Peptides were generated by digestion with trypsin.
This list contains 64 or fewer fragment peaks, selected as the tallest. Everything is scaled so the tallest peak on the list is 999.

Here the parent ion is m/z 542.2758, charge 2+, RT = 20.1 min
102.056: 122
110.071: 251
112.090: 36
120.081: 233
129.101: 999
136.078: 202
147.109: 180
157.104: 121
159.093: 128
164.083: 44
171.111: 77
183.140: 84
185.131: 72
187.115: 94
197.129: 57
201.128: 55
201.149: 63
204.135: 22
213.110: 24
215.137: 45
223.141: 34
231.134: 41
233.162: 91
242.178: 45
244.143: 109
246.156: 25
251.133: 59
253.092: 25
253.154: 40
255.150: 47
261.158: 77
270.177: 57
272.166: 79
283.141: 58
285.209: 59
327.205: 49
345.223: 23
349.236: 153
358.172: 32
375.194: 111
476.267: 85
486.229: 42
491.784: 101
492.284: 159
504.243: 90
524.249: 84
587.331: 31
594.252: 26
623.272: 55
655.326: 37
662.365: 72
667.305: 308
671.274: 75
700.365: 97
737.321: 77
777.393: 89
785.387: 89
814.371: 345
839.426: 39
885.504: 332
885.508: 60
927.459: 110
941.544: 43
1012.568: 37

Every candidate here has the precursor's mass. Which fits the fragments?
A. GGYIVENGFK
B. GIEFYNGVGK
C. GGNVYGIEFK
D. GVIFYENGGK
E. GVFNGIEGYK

Option D. How many b and y ions match? 0 for A, 2 for B, 0 for C, 8 for D and 1 for E.

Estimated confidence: 99%
Peak labels:
* 204.135 = y2
* 261.158 = y3
* 375.194 = y4
* 504.243 = y5
* 667.305 = y6
* 814.371 = y7
* 927.459 = y8
* 270.177 = b3
* 358.172 = y4-NH3
* 486.229 = y5-H2O
* 129.101 = a2
* 102.056 = E immonium
* 120.081 = F immonium
* 136.078 = Y immonium